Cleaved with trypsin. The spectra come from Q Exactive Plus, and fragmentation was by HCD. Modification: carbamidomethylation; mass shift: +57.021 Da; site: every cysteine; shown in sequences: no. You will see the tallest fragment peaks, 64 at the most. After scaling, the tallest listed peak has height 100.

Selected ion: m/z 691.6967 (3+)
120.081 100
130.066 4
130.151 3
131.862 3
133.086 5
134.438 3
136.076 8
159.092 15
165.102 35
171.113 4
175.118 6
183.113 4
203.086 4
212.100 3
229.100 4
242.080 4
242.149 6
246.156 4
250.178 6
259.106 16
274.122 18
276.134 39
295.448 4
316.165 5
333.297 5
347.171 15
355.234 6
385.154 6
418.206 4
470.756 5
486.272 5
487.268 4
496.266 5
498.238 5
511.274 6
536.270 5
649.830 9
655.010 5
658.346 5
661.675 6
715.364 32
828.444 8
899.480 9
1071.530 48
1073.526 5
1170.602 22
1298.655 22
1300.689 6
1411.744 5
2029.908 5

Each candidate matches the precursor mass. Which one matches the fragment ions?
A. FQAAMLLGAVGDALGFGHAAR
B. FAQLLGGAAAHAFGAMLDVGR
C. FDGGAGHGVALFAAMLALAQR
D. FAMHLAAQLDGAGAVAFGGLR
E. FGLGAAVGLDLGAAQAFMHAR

A, namely FQAAMLLGAVGDALGFGHAAR. Number of matched b and y ions: 16 for A, 2 for B, 1 for C, 1 for D and 2 for E.

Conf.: 0.99
What each peak is: immonium F at 120.081, y11 at 1071.530, b2 at 276.134, y7 at 715.364, y14 at 1298.655, y12 at 1170.602, internal AAM at 274.122, b2-NH3 at 259.106, b3 at 347.171, y14++ at 649.830, y9 at 899.480, y8 at 828.444, internal LGA at 242.149, y1 at 175.118, y5 at 511.274, internal LLGA at 355.234, y11++ at 536.270, y15 at 1411.744, y6 at 658.346, y2 at 246.156, b4 at 418.206, internal AM at 203.086, internal LG at 171.113